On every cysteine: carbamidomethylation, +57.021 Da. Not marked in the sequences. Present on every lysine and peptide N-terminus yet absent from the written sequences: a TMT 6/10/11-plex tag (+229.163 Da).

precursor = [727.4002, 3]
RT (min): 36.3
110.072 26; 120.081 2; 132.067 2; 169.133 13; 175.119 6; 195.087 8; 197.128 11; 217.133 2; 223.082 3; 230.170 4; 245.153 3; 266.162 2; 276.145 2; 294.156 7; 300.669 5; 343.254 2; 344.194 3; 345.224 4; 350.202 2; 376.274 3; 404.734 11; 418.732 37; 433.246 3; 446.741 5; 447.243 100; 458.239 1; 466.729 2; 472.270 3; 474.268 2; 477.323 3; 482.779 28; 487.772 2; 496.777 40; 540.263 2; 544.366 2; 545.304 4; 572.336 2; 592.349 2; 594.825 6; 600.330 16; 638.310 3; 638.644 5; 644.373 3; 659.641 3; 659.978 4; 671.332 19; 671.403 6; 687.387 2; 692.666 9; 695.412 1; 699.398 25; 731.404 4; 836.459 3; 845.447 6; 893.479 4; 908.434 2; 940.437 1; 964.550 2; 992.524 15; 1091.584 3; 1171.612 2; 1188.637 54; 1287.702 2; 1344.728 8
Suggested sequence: GGQQVHGVPVFNSVAEAVR (0.99)
Theoretical neutral mass: 2179.1701 Da
Error: +4.0 ppm
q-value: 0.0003
Measured neutral mass: 2179.179 Da
Order not shown by the fragments: G1-Q3, A17-V18
Marked peaks: 110.07 -> imm H; 120.08 -> imm F; 169.13 -> internal-VP-CO; 175.12 -> y(1); 195.09 -> internal-HG; 197.13 -> internal-VP; 230.17 -> whole tag; 294.16 -> internal-VHG; 344.19 -> internal-PVF; 345.22 -> y(3); 418.73 -> b(6)++; 447.24 -> b(7)++; 458.24 -> internal-PVFN; 472.27 -> b(3); 474.27 -> y(4); 487.77 -> b(8)-H2O++; 496.78 -> b(8)++; 545.30 -> y(5); 572.34 -> a(4); 594.83 -> y(11)++; 600.33 -> b(4); 644.37 -> y(6); 671.40 -> a(5); 699.40 -> b(5); 731.40 -> y(7); 836.46 -> b(6); 845.45 -> y(8); 893.48 -> b(7); 992.52 -> y(9); 1091.58 -> y(10); 1171.61 -> y(11)-NH3; 1188.64 -> y(11); 1287.70 -> y(12); 1344.73 -> y(13)

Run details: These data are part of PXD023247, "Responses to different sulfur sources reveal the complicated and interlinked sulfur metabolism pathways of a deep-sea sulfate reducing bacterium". Sample from Oceanidesulfovibrio marinus. Sample conditions: run type: fraction series; strain: CS1; material: cells. Cleavage enzyme: trypsin. Which instrument and fragmentation? Q Exactive Plus and HCD.